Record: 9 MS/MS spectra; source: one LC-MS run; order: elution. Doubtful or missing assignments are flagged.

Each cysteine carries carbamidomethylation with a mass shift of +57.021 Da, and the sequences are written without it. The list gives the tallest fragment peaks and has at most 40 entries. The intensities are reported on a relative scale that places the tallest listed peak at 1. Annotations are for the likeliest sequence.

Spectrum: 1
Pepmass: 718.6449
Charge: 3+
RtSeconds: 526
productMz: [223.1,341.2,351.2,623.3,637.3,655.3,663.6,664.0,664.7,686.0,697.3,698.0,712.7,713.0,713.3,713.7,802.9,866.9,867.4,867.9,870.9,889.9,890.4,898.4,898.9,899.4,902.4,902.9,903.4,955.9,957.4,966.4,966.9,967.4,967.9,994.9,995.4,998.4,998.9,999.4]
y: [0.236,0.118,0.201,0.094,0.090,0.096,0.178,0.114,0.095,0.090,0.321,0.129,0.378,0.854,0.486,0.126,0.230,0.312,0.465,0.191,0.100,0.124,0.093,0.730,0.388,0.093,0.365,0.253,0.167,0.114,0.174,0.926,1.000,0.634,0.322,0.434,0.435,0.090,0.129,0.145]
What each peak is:
ion	m/z
y2 +GM[Oxidation]	223.1
y3 +Q	351.2
y19^2	898.4
y20^3 +L	637.3
y21^2 +S	998.9
b19^2	866.9
b21^2 +AQ	966.9
b22^2 +G	995.4
b22^3	664.0
b4-H2O	341.2
b21-H2O^2	957.4
b10 or b20^2	902.4
p-H2O^3	713.0
Candidate: TGSLGGGEDKGDGDKSAAEAQGM[Oxidation] (confidence 0.90)
Precursor error: -2.3 ppm
Taxon: Homo sapiens

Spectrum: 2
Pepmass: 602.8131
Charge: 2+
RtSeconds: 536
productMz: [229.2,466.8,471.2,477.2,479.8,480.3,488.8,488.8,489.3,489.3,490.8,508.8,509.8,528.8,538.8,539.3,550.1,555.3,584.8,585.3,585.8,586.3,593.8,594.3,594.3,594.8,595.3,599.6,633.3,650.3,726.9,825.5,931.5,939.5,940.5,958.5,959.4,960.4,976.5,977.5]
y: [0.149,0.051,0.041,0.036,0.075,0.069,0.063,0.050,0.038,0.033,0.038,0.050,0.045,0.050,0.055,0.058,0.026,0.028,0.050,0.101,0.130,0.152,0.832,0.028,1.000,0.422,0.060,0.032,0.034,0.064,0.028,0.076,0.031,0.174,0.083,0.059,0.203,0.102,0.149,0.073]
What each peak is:
ion	m/z
y2 +PL	229.2
y5 +PTQ	555.3
y7 +NR	825.5
y8 +N	939.5
y9^2 +H	538.8
b5	650.3
b8 +PTQ	976.5
b4-NH3	477.2
b5-NH3	633.3
b8-H2O	958.5
b8-NH3	959.4
p-H2O^2	593.8
y8 isotope	940.5
b8-NH3 isotope	960.4
b8 isotope	977.5
Candidate: QHNNRPTQPL (confidence 0.99)
Precursor error: +0.6 ppm
Taxon: Homo sapiens

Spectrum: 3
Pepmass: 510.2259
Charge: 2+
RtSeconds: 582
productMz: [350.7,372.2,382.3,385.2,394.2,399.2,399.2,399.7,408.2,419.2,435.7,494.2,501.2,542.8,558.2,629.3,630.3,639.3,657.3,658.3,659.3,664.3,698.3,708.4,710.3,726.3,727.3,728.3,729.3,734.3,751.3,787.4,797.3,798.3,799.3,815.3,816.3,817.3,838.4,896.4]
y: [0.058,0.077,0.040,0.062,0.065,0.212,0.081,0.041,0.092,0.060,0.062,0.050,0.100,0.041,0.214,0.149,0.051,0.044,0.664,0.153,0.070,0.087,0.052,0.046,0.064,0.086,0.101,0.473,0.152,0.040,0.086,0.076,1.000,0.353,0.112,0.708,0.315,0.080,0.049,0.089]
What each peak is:
ion	m/z
b3 +SHM[Oxidation]	372.2
b4 +E	501.2
b5 +G	558.2
b6 +V	657.3
b7 +A	728.3
b8 +S	815.3
b8^2	408.2
b6-H2O	639.3
b7-H2O	710.3
b8-H2O	797.3
b9-H2O	896.4
a6	629.3
a8	787.4
b6 isotope	658.3
b7 isotope	729.3
b8-H2O isotope	798.3
b8 isotope	816.3
Candidate: SHM[Oxidation]EGVASVS (confidence 0.99)
Precursor error: -1.7 ppm
Taxon: Homo sapiens

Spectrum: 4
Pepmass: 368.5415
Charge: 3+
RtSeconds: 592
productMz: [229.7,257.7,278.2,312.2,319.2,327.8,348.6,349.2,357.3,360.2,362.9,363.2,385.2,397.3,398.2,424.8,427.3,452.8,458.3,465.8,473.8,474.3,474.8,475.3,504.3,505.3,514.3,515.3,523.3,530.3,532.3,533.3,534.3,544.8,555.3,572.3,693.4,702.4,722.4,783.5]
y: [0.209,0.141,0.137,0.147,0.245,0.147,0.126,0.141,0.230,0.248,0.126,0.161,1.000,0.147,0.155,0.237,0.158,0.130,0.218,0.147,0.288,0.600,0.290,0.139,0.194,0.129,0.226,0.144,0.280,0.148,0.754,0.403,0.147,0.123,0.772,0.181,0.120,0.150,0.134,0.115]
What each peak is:
ion	m/z
y3 +SGR	319.2
y5 +PR	572.3
y6^2 +F	360.2
y7^2 +E	424.8
y8^2 +V	474.3
b3 +RVE	385.2
b4 +F	532.3
y4-NH3	458.3
y5-NH3	555.3
y6-NH3	702.4
b4-H2O	514.3
b4-H2O^2	257.7
a3	357.3
p-H2O^3	362.9
Candidate: RVEFPRSGR (confidence 0.99)
Precursor error: +2.8 ppm
Taxon: Homo sapiens

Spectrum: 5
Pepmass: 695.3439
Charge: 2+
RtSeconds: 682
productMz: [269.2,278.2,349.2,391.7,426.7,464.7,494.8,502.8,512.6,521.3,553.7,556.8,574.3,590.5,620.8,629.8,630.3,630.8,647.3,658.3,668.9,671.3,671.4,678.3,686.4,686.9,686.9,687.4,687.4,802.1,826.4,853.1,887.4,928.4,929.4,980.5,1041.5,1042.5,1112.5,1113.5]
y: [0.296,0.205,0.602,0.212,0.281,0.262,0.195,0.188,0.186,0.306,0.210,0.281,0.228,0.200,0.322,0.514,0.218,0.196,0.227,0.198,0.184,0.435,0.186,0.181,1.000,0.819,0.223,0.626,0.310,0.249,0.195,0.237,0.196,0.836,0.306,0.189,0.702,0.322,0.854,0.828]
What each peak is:
ion	m/z
y2 +KM	278.2
y3 +A	349.2
y8^2	502.8
b5	671.3
b7 +QE	928.4
b7^2	464.7
b8 +I	1041.5
b8^2	521.3
b9 +A	1112.5
b9^2	556.8
b10^2 +K	620.8
y5-NH3	574.3
p-H2O^2	686.4
b7 isotope	929.4
b8 isotope	1042.5
Candidate: EQERQQEIAKM (confidence 0.99)
Precursor error: +1.0 ppm
Taxon: Homo sapiens

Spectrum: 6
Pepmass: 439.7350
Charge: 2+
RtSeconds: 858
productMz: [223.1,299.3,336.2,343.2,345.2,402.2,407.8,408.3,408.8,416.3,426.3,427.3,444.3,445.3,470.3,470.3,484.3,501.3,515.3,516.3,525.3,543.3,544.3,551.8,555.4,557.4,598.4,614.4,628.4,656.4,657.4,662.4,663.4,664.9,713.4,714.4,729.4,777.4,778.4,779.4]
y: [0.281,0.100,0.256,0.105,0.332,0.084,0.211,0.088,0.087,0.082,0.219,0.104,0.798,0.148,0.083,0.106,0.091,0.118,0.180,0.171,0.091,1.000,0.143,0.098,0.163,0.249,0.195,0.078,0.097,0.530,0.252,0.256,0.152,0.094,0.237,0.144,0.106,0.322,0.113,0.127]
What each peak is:
ion	m/z
y2 +GM[Oxidation]	223.1
y3 +I	336.2
y6 +KVV	662.4
y7 +D	777.4
b3 +TDK	345.2
b4 +V	444.3
b5 +V	543.3
b6 +I	656.4
b7 +G	713.4
b4-H2O	426.3
b5-H2O	525.3
a4	416.3
a5	515.3
a6	628.4
b4 isotope	445.3
b5 isotope	544.3
b6 isotope	657.4
b7 isotope	714.4
y7 isotope	778.4
Candidate: TDKVVIGM[Oxidation] (confidence 0.99)
Precursor error: -2.8 ppm
Taxon: Homo sapiens

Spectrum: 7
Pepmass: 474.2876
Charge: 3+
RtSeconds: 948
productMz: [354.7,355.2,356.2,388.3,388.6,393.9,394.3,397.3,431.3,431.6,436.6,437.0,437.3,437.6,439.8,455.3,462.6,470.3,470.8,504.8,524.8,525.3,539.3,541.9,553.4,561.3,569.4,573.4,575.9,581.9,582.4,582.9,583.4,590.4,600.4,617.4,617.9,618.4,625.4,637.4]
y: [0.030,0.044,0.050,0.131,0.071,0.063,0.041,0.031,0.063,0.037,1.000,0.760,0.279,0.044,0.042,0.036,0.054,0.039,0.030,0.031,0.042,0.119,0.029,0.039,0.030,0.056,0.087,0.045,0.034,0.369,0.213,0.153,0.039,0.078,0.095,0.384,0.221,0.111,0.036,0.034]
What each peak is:
ion	m/z
y6	600.4
y5-H2O	525.3
y6-H2O	582.4
Candidate: GLAPGRRLGPGTRL (confidence 0.90)
Precursor error: -0.9 ppm
Taxon: Homo sapiens

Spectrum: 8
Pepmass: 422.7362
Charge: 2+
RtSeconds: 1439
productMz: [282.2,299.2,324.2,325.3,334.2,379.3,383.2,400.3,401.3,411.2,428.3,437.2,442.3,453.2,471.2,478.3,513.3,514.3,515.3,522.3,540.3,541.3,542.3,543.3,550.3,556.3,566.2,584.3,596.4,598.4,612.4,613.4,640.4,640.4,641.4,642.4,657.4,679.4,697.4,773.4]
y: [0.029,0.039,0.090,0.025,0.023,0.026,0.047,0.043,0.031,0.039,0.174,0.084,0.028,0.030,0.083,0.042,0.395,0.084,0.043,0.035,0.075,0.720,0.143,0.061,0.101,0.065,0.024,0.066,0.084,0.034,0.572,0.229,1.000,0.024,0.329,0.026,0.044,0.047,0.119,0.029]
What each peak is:
ion	m/z
y6	773.4
b3 +AAR	299.2
b4 +E	428.3
b5 +I	541.3
b6 +V	640.4
b3-NH3	282.2
b4-NH3	411.2
b5 isotope	542.3
Candidate: AAREIVW (confidence 0.70) / AAERLRE (confidence 0.25)
The fragments do not clearly separate these candidates.

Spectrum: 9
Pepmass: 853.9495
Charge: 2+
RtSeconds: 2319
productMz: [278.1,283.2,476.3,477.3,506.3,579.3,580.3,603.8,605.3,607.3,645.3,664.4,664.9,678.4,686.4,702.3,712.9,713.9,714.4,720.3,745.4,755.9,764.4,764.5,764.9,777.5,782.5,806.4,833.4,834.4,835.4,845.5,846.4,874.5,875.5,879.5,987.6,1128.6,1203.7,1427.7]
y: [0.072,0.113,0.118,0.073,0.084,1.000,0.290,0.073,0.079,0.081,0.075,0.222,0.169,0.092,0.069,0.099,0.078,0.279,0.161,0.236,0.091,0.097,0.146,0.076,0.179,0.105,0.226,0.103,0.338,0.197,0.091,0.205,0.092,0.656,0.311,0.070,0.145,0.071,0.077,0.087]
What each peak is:
ion	m/z
y2 +TY	283.2
y5 +PKA	579.3
y6 +V	678.4
y7 +V	777.5
y8 +P	874.5
y9 +L	987.6
y11 +TD	1203.7
b6	605.3
b7 +D	720.3
b8 +L	833.4
b11 +PVV	1128.6
b14^2 +PKA	712.9
b7-H2O	702.3
a5	476.3
y5 isotope	580.3
b8 isotope	834.4
y8 isotope	875.5
Candidate: AFGDLTDLPVVPKATY (confidence 0.99)
Precursor error: -4.8 ppm
Taxon: Homo sapiens

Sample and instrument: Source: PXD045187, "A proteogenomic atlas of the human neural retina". Sample from Homo sapiens. Retina homogenised, reduced/alkylated, in-solution digestion with trypsin, chymotrypsin or LysC+AspN; Evosep One C18 (30 samples/day), timsTOF Pro 2, positive mode dda-PASEF. Sample details: material: neural retina; clinical group: healthy (no visual impairment). For digestion, chymotrypsin was used. Mass spectrometer: timsTOF Pro 2. Fragment m/z values are accurate only to about 0.5.